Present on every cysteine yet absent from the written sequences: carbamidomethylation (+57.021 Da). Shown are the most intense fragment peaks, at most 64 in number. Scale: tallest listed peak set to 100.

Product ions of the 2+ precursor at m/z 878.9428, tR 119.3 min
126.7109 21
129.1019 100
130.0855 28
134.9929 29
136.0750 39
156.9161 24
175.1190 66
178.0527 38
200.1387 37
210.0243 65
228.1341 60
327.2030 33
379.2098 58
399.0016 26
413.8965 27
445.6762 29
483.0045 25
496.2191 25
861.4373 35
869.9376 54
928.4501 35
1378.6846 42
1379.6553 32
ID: NIVLSGGSTMFRDFGR
Estimated confidence: good, 90%
PTMs: none
Molecular formula: C76H121N23O23S
Calculated mass: 1755.8726 Da
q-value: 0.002
Annotated peaks:
175.12	y1
379.21	y3
928.45	y7
228.13	b2
327.20	b3
1378.68	b13
200.14	a2
869.94	precursor-H2O^2

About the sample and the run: The study's record names Homo sapiens and Mus musculus. Protease: trypsin. The experiment used Q Exactive as its mass spectrometer.